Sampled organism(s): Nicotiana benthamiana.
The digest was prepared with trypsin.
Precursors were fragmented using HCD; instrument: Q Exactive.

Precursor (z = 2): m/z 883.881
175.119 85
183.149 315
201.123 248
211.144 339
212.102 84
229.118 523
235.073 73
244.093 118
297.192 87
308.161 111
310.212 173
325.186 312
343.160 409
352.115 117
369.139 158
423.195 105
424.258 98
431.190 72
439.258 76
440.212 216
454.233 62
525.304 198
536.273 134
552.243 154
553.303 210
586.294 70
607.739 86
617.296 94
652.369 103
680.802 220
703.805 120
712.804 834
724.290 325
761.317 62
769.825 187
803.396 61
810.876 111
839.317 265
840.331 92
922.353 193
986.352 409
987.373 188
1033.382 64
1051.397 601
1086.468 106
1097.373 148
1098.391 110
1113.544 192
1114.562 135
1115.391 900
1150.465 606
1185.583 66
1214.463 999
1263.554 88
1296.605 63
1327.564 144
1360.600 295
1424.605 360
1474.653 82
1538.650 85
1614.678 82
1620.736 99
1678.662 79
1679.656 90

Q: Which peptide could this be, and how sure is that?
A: VENPIVEM(ox)DGDEM(ox)TR 0.99

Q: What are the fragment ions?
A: y10 at 1214.463; y9 at 1115.391; y12++ at 712.804; y10-CH4SO at 1150.465; y9-CH4SO at 1051.397; b2 at 229.118; b3 at 343.160; y8 at 986.352; y12 at 1424.605; internal-PI at 211.144; y6 at 724.290; internal-PI-CO at 183.149; internal-NPI at 325.186; y12-CH4SO at 1360.600; y7 at 839.317; a2 at 201.123; y12-CH4SO++ at 680.802; b4 at 440.212; y8-CH4SO at 922.353; y13++ at 769.825; internal-PIV at 310.212; y4 at 552.243; b5-NH3 at 536.273; y12-H2O++ at 703.805; internal-EN at 244.093; b6 at 652.369; y11-CH4SO at 1263.554; y10++ at 607.739; y13 at 1538.650; y1 at 175.119; internal-NP at 212.102; y13-CH4SO at 1474.653; y13-NH3++ at 761.317

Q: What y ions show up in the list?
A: y1, y4, y6, y7, y8, y9, y10, y12 and y13.

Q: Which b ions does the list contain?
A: b2, b3, b4 and b6.

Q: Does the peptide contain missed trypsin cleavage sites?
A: Zero.

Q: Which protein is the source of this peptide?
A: Isocitrate dehydrogenase [NADP] (P50218, Nicotiana tabacum), residues 8 to 22 (shared; other genes: 5).